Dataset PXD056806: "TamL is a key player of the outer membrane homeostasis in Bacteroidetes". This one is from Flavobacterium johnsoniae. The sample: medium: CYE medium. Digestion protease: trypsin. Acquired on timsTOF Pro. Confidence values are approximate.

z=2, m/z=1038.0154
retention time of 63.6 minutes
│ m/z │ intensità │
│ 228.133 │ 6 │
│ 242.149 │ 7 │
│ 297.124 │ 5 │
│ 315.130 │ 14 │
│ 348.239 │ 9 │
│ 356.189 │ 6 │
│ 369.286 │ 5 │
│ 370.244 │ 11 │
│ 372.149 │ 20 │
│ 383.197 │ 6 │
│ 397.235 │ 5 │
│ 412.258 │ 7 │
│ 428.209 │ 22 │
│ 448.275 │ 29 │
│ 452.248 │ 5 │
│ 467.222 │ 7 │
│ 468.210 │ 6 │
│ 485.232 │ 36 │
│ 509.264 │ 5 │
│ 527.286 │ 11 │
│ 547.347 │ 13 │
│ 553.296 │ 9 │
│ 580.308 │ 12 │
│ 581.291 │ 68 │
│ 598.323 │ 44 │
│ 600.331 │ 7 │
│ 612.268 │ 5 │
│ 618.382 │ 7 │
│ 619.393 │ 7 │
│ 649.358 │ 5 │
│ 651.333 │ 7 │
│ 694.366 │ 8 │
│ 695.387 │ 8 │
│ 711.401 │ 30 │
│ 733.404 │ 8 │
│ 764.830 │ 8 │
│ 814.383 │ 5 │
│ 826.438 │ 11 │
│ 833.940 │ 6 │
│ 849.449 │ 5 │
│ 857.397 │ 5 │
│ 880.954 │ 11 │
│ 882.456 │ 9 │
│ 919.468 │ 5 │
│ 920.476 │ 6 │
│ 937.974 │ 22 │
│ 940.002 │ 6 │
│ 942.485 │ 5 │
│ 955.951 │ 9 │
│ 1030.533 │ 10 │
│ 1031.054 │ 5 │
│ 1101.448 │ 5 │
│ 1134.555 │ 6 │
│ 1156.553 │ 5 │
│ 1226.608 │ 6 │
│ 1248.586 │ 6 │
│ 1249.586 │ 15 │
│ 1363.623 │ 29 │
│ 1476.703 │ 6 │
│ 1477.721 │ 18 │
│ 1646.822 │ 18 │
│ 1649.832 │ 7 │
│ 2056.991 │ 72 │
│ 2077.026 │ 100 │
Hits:
1. AEDLGILDNNTADDAVTTVK (prob. 0.99)
Elemental formula: C86H143N23O36; Calculated monoisotopic mass: 2074.0066 Da; Mass error: +4.6 ppm; Explained intensity: 28%; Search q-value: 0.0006; Organism: Flavobacterium johnsoniae; Measured neutral mass: 2074.016 Da; Residues whose order the peaks leave open: A1-E2, D3-L4, G5-I6, N10-T11, A12-D13, T17-K20
Assignments:
y4 448.275
y5 547.347
y6 618.382
y7 733.404
y9 919.468
y11 1134.555
y12 1248.586
y13 1363.623
y14 1476.703
y16 1646.822
y18++ 937.974
b11 1156.553
b5-H2O 468.210
b6-H2O 581.291
b7-H2O 694.366
y9 13C 920.476